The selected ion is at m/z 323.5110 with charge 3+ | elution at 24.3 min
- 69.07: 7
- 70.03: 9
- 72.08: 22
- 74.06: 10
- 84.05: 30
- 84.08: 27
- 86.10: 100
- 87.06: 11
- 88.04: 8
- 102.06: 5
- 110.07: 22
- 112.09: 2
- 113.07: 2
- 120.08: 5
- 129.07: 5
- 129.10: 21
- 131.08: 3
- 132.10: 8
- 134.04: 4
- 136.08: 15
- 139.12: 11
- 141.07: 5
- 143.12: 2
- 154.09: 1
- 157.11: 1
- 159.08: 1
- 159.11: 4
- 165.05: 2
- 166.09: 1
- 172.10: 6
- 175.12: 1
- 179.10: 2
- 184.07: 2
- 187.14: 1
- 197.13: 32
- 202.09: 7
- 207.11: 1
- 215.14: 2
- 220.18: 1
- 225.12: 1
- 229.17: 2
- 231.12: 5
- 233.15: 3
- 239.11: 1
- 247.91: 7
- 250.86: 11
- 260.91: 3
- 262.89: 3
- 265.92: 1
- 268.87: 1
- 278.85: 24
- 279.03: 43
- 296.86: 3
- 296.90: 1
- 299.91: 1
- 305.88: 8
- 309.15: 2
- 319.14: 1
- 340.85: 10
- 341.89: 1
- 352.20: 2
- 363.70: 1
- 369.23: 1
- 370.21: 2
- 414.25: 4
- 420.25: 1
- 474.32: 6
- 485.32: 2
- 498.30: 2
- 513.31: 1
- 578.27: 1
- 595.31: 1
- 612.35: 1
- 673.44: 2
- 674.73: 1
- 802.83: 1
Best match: ELNNKHTI
Chance of being right: 0.99
Lower-ranked matches: n/a
Chemical formula: C41H69N13O14; Calculated monoisotopic mass: 967.5087 Da; Explained intensity: 41%; Bond coverage: 7 of 7; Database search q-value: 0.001; Protein: Spliceosome-associated protein CWC27 homolog (CWC27, Q6UX04); Taxon: Homo sapiens
Peak labels: 86.10 -> L/I immonium, 84.05 -> E-H2O immonium, 84.08 -> K-NH3 immonium, 110.07 -> H immonium, 87.06 -> N immonium, 74.06 -> T immonium, 132.10 -> y1, 102.06 -> a1, 233.15 -> y2, 352.20 -> y3-H2O, 370.21 -> y3, 498.30 -> y4, 215.14 -> a2, 363.70 -> y6 2+, 225.12 -> b2-H2O, 595.31 -> y5-NH3, 612.35 -> y5, 420.25 -> y7 2+

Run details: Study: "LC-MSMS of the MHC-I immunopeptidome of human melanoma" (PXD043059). Taxonomy: Homo sapiens. Recorded for this sample: extract: MHC class I immunoprecipitated peptides. A protease was not used on the sample before the peptides were measured. The instrument used was orbitrap.